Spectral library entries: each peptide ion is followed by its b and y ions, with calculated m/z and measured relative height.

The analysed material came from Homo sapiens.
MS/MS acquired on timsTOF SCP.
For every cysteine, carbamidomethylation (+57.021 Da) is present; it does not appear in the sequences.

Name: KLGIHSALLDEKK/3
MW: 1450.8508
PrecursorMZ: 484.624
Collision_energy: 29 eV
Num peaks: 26
275.179 99 b5++
275.208 42 y2
318.695 70 b6++
354.214 78 b7++
373.226 77 y6++
404.250 46 y3
410.756 100 b8++
412.292 39 b4
452.261 81 y8++
519.277 88 y4
520.790 82 y9++
524.811 66 b10++
549.351 48 b5
577.332 73 y10++
605.843 73 y11++
632.361 61 y5
636.383 42 b6
653.380 81 b12++
662.385 61 y12++
707.420 74 b7
745.445 59 y6
816.483 39 y7
820.504 18 b8
903.515 49 y8
1040.573 49 y9
1048.615 42 b10

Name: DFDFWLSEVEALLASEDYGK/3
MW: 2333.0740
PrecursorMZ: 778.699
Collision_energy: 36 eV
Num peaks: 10
378.130 82 b3
525.198 40 b4
698.299 75 y6
711.277 80 b5
769.336 79 y7
824.361 72 b6
882.420 100 y8
905.449 59 y16++
995.504 16 y9
1339.584 50 b11

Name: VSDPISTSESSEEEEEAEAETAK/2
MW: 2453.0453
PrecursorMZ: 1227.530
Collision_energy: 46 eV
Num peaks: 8
319.198 70 y3
399.187 100 b4
448.240 71 y4
519.277 31 y5
599.304 90 b6
648.320 75 y6
700.351 49 b7
977.442 49 y9